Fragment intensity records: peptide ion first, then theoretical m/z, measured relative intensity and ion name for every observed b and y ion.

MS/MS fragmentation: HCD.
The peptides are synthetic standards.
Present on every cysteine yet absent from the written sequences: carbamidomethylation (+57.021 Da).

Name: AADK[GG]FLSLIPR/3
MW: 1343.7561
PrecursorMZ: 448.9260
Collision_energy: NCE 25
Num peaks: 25
136.589 10 y2²⁺
143.081 100 b2
175.119 50 y1
193.132 20 y3²⁺
249.674 10 y4²⁺
258.108 30 b3
272.172 390 y2
293.190 50 y5²⁺
324.161 20 b5²⁺
349.732 20 y6²⁺
380.703 40 b6²⁺
385.256 400 y3
424.219 20 b7²⁺
498.340 360 y4
500.246 50 b4
544.335 20 y8²⁺
585.372 999 y5
601.848 70 y9²⁺
637.367 30 y10²⁺
647.315 300 b5
698.456 130 y6
760.399 80 b6
845.524 50 y7
847.431 80 b7
960.515 70 b8

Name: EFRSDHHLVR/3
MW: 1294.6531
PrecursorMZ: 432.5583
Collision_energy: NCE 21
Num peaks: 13
175.119 20 y1
262.669 220 y4²⁺
274.187 20 y2
331.198 470 y5²⁺
386.672 30 b6²⁺
387.271 120 y3
432.228 400 y7²⁺
433.219 999 b3
455.202 60 b7²⁺
511.744 20 b8²⁺
524.330 70 y4
635.278 240 b5
772.337 110 b6

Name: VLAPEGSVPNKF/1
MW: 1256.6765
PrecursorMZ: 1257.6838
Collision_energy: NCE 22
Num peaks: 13
294.181 40 y2
381.250 40 b4
505.277 929 y4
604.345 150 y5
654.346 130 b7
691.377 50 y6
748.399 240 y7
753.414 999 b8
964.510 50 b10
974.494 719 y9
1045.531 270 y10
1092.605 170 b11
1158.615 30 y11

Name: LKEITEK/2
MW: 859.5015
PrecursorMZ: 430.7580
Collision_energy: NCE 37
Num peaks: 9
147.113 999 y1
242.186 140 b2
276.155 240 y2
371.229 130 b3
374.216 120 y6²⁺
377.203 490 y3
490.287 190 y4
619.330 480 y5
747.425 240 y6

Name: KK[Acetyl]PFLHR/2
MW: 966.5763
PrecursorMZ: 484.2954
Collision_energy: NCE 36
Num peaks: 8
175.119 170 y1
299.208 110 b2
312.178 50 y2
335.195 20 y5²⁺
425.262 20 y3
572.330 50 y4
669.383 999 y5
839.489 110 y6

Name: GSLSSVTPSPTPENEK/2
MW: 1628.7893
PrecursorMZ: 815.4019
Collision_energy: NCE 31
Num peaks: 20
145.061 10 b2
147.113 30 y1
258.145 50 b3
276.155 20 y2
345.177 60 b4
390.198 50 y3
432.209 30 b5
499.743 50 y9²⁺
531.277 20 b6
550.267 50 y10²⁺
616.294 549 y5
632.325 50 b7
717.341 30 y6
814.394 330 y7
901.426 130 y8
998.479 999 y9
1099.527 579 y10
1198.595 90 y11
1285.627 100 y12
1372.659 50 y13

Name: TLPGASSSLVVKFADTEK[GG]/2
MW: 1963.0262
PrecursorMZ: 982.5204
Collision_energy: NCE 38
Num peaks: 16
215.139 200 b2
261.156 999 y1
390.198 160 y2
440.250 50 b5
491.246 240 y3
606.273 120 y4
677.310 140 y5
798.417 270 y14²⁺
824.378 230 y6
875.455 50 y16²⁺
952.473 569 y7
1051.542 330 y8
1150.610 210 y9
1263.694 100 y10
1350.726 70 y11
1524.790 80 y13

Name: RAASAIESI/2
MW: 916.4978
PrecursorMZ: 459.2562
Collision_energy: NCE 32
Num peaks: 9
132.102 569 y1
219.134 609 y2
228.146 10 b2
285.672 10 b6²⁺
386.215 30 b4
457.252 689 b5
570.336 789 b6
699.378 999 b7
786.410 340 b8

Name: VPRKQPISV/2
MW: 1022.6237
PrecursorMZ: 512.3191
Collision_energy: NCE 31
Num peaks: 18
118.086 54 y1
197.128 36 b2
205.118 375 y2
305.195 107 b5²⁺
318.202 18 y3
353.230 54 b3
353.722 464 b6²⁺
410.264 999 b7²⁺
415.255 214 y4
453.780 392 b8²⁺
462.785 696 y8²⁺
481.325 161 b4
609.383 785 b5
706.436 18 b6
819.520 268 b7
827.510 36 y7
906.552 54 b8
924.562 143 y8

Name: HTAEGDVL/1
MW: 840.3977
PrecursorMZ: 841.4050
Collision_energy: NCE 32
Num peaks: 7
231.170 50 y2
239.114 999 b2
310.151 170 b3
439.194 300 b4
496.215 90 b5
611.242 659 b6
710.310 400 b7

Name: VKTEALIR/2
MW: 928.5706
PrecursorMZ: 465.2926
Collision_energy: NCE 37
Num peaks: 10
175.119 190 y1
228.171 100 b2
288.203 30 y2
329.218 20 b3
401.287 40 y3
415.758 60 y7²⁺
472.324 240 y4
601.367 250 y5
702.414 999 y6
830.509 70 y7

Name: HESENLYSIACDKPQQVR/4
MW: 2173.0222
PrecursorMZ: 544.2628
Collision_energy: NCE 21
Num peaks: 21
299.117 30 b5²⁺
355.659 70 b6²⁺
367.854 30 y9³⁺
405.549 40 y10³⁺
434.559 60 y11³⁺
435.743 20 y7²⁺
437.190 80 b7²⁺
480.707 70 b8²⁺
483.183 10 b4
488.914 110 y12³⁺
515.759 220 y8²⁺
551.277 569 y9²⁺
572.767 20 b10²⁺
597.226 250 b5
607.819 230 y10²⁺
627.357 20 y5
651.335 999 y11²⁺
710.310 450 b6
732.867 330 y12²⁺
873.374 50 b7
960.406 30 b8

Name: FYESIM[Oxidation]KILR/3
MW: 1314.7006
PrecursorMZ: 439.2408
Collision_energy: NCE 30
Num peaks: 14
175.119 518 y1
288.203 518 y2
311.139 232 b2
338.712 428 y5²⁺
395.254 214 y6²⁺
401.287 624 y3
438.770 731 y7²⁺
503.292 999 y8²⁺
529.382 820 y4
584.823 963 y9²⁺
676.417 642 y5
789.502 214 y6
876.534 500 y7
1005.576 107 y8

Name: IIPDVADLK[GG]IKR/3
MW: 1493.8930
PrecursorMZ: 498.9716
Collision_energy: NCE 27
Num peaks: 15
175.119 20 y1
227.175 100 b2
303.214 10 y2
386.264 20 y5²⁺
416.298 10 y3
479.296 30 y7²⁺
528.830 90 y8²⁺
586.343 90 y9²⁺
634.870 999 y10²⁺
658.436 10 y4
691.412 10 y11²⁺
771.520 20 y5
886.547 30 y6
957.584 30 y7
1056.652 20 y8